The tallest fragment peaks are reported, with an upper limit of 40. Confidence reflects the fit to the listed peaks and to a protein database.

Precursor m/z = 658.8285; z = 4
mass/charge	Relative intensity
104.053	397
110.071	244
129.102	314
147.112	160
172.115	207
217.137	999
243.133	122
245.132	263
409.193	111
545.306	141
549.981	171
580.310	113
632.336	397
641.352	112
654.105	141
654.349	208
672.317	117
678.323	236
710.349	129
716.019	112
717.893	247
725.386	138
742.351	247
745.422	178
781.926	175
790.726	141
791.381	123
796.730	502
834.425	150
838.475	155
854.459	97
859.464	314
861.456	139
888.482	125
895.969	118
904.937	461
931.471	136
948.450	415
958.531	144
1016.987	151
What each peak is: 217.137 is a2, 796.730 is y20³⁺, 904.937 is y15²⁺, 948.450 is y16²⁺, 104.053 is immonium M, 129.102 is y1-H2O, 245.132 is b2, 742.351 is y12²⁺, 110.071 is immonium H, 678.323 is y17³⁺, 147.112 is y1, 1016.987 is y17²⁺, 834.425 is b14²⁺, 243.133 is internal LE, 716.019 is y18³⁺, 409.193 is y3
Assignment: MILELHSPLDMHLHLRDGDMMK
Confidence: 0.90
Other contenders: none
Modified residues: none
Calculated mass: 2631.2794 Da
Precursor error: +2.1 ppm
Protein: Dihydroorotase (pyrC, B2UP66)
Protein positions: 1-22
Protein's organism: Akkermansia muciniphila
Precursor neutral mass: 2631.285 Da
Order not shown by the fragments: M1-I2, L3-E4, P8-D10, M11-H14, L15-D19
Probable second peptide in the scan: KGFNNTRFQDKILIVNLSQLER/4 at m/z 659.12, with 545.306 is y4, 632.336 is y5, 745.422 is y6, 859.464 is y7, 958.531 is y8

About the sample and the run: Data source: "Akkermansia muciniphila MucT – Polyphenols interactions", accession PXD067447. Species of origin: Akkermansia muciniphila ATCC BAA-835. Conditions of this sample: strain: MucT (ATCC BAA-835); material: cells; medium: basal medium; treatment: vehicle control; time: 12 h. Proteins were proteolysed with trypsin. The instrument in this experiment was Orbitrap Exploris 480; ions were fragmented by HCD.